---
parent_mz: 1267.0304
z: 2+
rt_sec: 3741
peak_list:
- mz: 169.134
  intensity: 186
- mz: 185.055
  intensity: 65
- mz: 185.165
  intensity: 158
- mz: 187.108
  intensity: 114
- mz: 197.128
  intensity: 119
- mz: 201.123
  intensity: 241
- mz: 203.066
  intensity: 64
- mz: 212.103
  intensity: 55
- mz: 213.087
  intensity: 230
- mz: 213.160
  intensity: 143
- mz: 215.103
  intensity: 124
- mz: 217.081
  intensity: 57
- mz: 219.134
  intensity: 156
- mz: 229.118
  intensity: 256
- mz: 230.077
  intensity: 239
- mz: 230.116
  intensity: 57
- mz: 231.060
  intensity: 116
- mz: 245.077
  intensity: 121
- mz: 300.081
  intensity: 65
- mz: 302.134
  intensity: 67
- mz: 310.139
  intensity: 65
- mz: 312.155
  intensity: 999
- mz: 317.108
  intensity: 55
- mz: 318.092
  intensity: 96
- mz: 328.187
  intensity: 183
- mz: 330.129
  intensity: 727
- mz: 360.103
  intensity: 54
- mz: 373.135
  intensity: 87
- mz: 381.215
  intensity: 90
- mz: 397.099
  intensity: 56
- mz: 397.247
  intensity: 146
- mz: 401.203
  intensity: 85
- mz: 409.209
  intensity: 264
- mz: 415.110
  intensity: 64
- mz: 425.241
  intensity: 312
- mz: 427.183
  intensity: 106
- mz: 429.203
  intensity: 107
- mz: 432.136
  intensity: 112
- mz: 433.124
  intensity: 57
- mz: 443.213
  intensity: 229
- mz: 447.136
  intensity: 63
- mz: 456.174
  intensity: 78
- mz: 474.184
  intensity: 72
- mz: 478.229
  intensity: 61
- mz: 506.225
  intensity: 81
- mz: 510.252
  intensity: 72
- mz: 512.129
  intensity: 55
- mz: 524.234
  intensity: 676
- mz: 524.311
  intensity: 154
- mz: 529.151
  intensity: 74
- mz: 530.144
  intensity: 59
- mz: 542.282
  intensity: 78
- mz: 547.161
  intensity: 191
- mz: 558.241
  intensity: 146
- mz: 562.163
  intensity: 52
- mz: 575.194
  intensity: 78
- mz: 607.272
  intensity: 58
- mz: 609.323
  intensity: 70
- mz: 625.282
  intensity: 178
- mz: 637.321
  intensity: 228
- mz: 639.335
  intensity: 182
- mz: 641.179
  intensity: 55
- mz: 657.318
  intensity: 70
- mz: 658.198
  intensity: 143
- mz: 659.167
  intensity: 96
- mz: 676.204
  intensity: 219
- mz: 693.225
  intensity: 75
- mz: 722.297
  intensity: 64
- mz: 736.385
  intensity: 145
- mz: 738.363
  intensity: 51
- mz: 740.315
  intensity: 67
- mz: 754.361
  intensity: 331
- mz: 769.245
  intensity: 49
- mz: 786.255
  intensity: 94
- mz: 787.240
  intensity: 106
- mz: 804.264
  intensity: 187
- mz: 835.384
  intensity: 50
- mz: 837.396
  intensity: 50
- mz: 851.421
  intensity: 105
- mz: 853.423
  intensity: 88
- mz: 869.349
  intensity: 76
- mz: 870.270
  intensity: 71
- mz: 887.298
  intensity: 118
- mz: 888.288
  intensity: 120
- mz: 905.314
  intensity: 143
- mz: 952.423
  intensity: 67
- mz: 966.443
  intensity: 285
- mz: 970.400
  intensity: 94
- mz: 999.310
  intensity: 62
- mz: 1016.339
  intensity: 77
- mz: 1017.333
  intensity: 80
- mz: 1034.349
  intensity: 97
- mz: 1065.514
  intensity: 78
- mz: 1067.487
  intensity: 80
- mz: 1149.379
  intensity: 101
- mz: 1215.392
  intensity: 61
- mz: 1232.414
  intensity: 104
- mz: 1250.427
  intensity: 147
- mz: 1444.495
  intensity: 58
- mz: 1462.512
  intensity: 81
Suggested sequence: NDSDDEQTEDTPDPVDIVDDVLS, 99%
Mods: none; Calculated mass: 2532.0511 Da; Precursor error: -1.9 ppm; Share of listed intensity explained: 57%; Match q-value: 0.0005; Protein: Uncharacterized protein (CNMCM8927_007681, A0AAN5YNG4); Observed mass: 2532.046 Da; Termini: one end was not made by the enzyme
Matched peaks: y2 (219.134) | b2 (230.077) | b3 (317.108) | b4 (432.136) | b5 (547.161) | b6 (676.204) | b7 (804.264) | b8 (905.314) | b9 (1034.349) | b10 (1149.379) | b11 (1250.427) | b13 (1462.512) | y2-H2O (201.123) | b3-NH3 (300.081) | b4-NH3 (415.110) | b5-H2O (529.151) | b6-H2O (658.198) | b7-H2O (786.255) | b7-NH3 (787.240) | b8-H2O (887.298) | b8-NH3 (888.288) | b9-H2O (1016.339) | b9-NH3 (1017.333) | b11-H2O (1232.414) | b13-H2O (1444.495) | int(PDP) (310.139) | int(DPV) (312.155) | int(DSD) (318.092) | int(VDI) (328.187) | int(VDD) (330.129) | int(DDE) (360.103) | int(DEQ) (373.135) | int(PDPV) (409.209) | int(PVDI) (425.241) | int(DPVD) (427.183) | int(DIVD) (443.213) | int(SDDE) (447.136) | int(DEQT) (474.184) | int(PDPVD) (524.234) | int(PVDIV) (524.311) | int(PDPVDI) (637.321) | int(PVDIVD) (639.335)

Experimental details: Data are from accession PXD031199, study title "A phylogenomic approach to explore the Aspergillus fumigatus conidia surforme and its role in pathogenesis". Sample details: material: conidial surface peptides (trypsin shaving); medium: potato dextrose agar. The protein sample was treated with trypsin for digestion. Instrument of acquisition: Q Exactive HF.